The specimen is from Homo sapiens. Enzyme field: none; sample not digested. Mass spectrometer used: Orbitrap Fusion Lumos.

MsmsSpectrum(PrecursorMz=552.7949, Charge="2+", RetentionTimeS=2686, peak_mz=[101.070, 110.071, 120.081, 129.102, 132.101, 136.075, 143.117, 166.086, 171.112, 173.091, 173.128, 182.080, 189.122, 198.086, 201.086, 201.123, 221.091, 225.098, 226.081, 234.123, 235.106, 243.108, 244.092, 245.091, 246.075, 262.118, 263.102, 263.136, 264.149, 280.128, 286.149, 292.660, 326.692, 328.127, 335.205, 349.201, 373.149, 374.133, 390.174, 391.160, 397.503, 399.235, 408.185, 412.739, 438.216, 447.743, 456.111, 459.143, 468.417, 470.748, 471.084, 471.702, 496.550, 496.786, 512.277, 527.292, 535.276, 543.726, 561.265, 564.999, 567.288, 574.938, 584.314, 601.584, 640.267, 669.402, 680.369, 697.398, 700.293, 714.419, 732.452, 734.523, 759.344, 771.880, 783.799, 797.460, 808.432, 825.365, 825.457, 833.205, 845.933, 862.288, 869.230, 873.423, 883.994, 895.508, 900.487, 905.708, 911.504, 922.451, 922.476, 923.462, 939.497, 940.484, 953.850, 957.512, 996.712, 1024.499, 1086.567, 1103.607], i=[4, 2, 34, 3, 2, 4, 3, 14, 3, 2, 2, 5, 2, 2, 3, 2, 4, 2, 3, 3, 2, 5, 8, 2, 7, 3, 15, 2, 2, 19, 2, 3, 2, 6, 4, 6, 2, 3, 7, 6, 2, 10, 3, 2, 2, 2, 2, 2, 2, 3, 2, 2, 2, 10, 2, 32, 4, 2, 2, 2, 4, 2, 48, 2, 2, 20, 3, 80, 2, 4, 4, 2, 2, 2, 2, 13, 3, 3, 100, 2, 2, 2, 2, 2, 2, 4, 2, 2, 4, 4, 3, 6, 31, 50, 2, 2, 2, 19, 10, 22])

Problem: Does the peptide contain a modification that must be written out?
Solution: Modifications to report: none.

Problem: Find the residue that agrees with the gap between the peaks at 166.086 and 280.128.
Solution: That is a gap of 114.042, so it matches asparagine (N) (residue mass 114.043).

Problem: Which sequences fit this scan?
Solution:
- RELQGLQNF: very strong

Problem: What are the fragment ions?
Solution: 101.07 (imm(Q)), 120.08 (imm(F)), 143.12 (internal GL-28), 166.09 (y1), 171.11 (internal GL), 243.11 (internal QN), 262.12 (y2-18), 263.10 (y2-17), 264.15 (b4^2), 280.13 (y2), 286.15 (b2), 292.66 (b5^2), 349.20 (b6^2), 390.17 (y3-18), 391.16 (y3-17), 399.24 (b3), 408.19 (y3), 527.29 (b4), 561.27 (y5-17), 567.29 (b5-17), 584.31 (b5), 669.40 (a6), 680.37 (b6-17), 697.40 (b6), 797.46 (a7), 808.43 (b7-17), 825.46 (b7), 911.50 (a8), 922.48 (b8-17), 939.50 (b8)

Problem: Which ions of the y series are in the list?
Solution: y1, y2 and y3.

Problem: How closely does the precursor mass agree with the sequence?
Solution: The calculated m/z comes out at 552.7935, for an error of +2.6 ppm.